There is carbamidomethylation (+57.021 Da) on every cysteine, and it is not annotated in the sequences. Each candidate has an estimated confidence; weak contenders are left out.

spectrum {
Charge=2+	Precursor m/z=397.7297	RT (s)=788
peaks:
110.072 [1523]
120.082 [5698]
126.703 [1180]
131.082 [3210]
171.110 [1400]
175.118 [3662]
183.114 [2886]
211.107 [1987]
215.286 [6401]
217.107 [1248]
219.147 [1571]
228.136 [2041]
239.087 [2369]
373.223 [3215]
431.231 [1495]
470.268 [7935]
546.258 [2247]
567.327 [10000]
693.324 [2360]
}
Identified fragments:
- 175.118: y1
- 373.223: y3
- 470.268: y4
- 567.327: y5
- 228.136: b2
- 211.107: b2-NH3
Putative peptide: LNPPPTR
Posterior probability: 0.99
Molecular formula: C35H59N11O10
Calculated mass: 793.4446 Da
Precursor mass error: +0.3 ppm
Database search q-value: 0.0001
Precursor neutral mass: 793.445 Da

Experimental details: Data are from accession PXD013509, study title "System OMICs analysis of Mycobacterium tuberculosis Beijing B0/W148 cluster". Sample species: Mycobacterium tuberculosis. Sample conditions: material: cells; medium: Middlebrook 7H9 with OADC; extract: whole-cell lysate, in-gel trypsin digest. The digesting enzyme was trypsin. Spectrometer: Q Exactive.